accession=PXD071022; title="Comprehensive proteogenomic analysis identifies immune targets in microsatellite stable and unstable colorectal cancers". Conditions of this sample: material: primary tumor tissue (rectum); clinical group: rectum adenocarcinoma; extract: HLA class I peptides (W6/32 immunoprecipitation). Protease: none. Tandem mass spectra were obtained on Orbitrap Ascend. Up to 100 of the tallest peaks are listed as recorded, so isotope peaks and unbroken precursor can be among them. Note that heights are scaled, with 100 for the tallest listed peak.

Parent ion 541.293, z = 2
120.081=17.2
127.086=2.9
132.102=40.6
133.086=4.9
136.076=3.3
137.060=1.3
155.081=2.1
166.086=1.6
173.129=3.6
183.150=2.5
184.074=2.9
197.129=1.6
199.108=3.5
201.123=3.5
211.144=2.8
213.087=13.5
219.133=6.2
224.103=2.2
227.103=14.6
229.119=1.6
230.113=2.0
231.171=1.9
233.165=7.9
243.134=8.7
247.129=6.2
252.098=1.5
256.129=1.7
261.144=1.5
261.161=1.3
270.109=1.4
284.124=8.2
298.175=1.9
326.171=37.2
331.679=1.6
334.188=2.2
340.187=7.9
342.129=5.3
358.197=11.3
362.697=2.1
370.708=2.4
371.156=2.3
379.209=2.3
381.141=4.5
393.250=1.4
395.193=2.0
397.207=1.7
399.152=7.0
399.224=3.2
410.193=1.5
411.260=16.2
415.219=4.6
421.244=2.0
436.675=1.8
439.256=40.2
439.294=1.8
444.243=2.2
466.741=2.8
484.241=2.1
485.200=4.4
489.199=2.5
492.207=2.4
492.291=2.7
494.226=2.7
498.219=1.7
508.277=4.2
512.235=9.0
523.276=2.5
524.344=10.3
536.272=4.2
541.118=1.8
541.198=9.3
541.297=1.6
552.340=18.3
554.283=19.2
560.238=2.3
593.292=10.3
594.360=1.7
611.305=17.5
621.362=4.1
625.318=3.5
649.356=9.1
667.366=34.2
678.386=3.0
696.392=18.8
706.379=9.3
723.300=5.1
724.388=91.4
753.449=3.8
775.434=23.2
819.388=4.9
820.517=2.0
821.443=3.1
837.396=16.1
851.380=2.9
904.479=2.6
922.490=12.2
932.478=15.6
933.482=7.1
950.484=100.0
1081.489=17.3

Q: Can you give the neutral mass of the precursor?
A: 1080.571 Da, found by subtracting 1.00728 from the m/z and multiplying the difference by 2.

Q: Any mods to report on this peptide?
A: Modifications to report: none.

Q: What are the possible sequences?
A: IPDILDGPEL (95%); PIDILDGPEL (5%)
The order of two neighbouring residues is in doubt.

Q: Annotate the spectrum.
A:
127.086: int(GP-CO)
132.102: y1
155.081: int(GP)
183.150: a2
199.108: int(PE-CO)
201.123: int(DI-CO)
211.144: b2
213.087: int(PD)
227.103: int(PE)
229.119: int(DI)
243.134: y2-H2O
261.144: y2
270.109: int(DGP)
284.124: int(GPE)
298.175: a3
326.171: b3
340.187: y3-H2O
358.197: y3
397.207: y4-H2O
399.152: int(DGPE)
399.224: int(ILDG)
411.260: a4
415.219: y4
421.244: b4-H2O
439.256: b4
512.235: y5-H2O
524.344: a5
552.340: b5
554.283: int(PDILD)
611.305: int(PDILDG)
625.318: y6-H2O
649.356: b6-H2O
667.366: b6
696.392: a7
706.379: b7-H2O
724.388: b7
821.443: b8
922.490: a9
932.478: b9-H2O
933.482: b9-H2O iso1
950.484: b9

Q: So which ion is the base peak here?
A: It is b9 at m/z 950.484: the first 9 residues (IPDILDGPE), charge 1+.